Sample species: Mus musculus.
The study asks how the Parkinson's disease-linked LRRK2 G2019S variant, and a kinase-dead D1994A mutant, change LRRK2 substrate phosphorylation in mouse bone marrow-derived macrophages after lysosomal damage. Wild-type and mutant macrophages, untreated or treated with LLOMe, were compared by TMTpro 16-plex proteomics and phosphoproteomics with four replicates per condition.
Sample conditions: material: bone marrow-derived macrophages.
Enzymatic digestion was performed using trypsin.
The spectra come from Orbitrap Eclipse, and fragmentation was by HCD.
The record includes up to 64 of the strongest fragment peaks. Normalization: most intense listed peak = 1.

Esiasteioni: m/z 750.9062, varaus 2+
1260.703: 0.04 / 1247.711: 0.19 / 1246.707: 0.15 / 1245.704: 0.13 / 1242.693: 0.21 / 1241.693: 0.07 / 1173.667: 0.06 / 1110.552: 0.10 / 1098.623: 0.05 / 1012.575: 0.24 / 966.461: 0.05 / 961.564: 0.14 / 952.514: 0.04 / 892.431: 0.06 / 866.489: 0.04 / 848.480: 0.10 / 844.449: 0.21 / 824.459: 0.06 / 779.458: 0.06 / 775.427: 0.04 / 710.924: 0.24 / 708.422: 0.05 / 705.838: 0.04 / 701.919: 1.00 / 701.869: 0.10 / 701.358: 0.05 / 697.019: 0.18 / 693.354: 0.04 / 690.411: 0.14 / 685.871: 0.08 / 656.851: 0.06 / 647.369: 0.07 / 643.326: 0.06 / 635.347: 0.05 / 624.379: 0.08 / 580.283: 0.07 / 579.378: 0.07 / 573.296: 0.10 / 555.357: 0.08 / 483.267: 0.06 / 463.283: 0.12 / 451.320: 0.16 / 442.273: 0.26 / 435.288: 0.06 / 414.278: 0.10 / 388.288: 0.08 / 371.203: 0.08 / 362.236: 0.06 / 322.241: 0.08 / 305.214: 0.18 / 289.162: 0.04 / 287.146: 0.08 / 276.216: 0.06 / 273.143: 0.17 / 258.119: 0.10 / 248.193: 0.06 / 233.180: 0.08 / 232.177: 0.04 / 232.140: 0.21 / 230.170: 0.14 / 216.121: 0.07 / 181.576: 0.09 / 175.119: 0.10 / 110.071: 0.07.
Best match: [TMTpro]-HIS[Phospho]AEQK[TMTpro] 0.99
Modified residues: a TMTpro tag on the N-terminus, phosphorylation on S3 and a TMTpro tag on K7
Elemental formula: C50[13C]14H108N13[15N]4O21P
Calculated monoisotopic mass: 1499.7994 Da
Intensity explained: 36%
Neutral mass: 1499.798 Da
Order taken from the database: none
Ion assignments: 701.919 parent-H3PO4²⁺, 442.273 b(1), 305.214 cleaved tag, 451.320 y(1), 690.411 y(3)-H2O, 961.564 y(6)-H3PO4, 848.480 y(5)-H3PO4, 414.278 a(1), 624.379 b(3)-H3PO4, 555.357 b(2), 579.378 y(2), 110.071 immonium H, 779.458 y(4), 824.459 b(5)-H3PO4, 708.422 y(3), 952.514 b(6)-H3PO4